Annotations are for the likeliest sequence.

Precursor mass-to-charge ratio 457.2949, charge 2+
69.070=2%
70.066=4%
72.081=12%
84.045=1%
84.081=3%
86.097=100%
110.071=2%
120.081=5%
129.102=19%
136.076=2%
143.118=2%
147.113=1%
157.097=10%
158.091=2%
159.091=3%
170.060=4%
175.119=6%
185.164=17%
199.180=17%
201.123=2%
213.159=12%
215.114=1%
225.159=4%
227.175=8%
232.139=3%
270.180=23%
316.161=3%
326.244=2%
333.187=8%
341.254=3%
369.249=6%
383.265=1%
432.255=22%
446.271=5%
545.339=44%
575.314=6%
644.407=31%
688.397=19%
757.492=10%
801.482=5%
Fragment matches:
m/z 175.119: y1 +R
m/z 232.139: y2 +G
m/z 333.187: y3 +T
m/z 432.255: y4 +V
m/z 545.339: y5 +L
m/z 644.407: y6 +V
m/z 757.492: y7 +I
m/z 157.097: b2 +GV
m/z 270.180: b3 +I
m/z 369.249: b4 +V
m/z 158.091: y1-NH3
m/z 215.114: y2-NH3
m/z 316.161: y3-NH3
m/z 129.102: a2
m/z 341.254: a4
m/z 185.164: VI-CO internal
m/z 201.123: VT internal
m/z 213.159: VI internal
m/z 326.244: IVL internal
m/z 72.081: imm V
m/z 86.097: imm L/I
Proposed peptide: GVIVLVTGR
Match confidence: 0.99
PTMs: none; Error: -0.4 ppm; Matched intensity: 78%

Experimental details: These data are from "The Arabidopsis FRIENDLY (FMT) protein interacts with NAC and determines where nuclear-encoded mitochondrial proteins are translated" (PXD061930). The sample derives from Arabidopsis thaliana. The sample: material: seedlings; time: 8 days growth, 6 h biotin labelling; medium: liquid medium; extract: streptavidin-purified biotinylated proteins, on-bead trypsin digest. The proteins underwent trypsin digestion. Which instrument? Q Exactive Plus.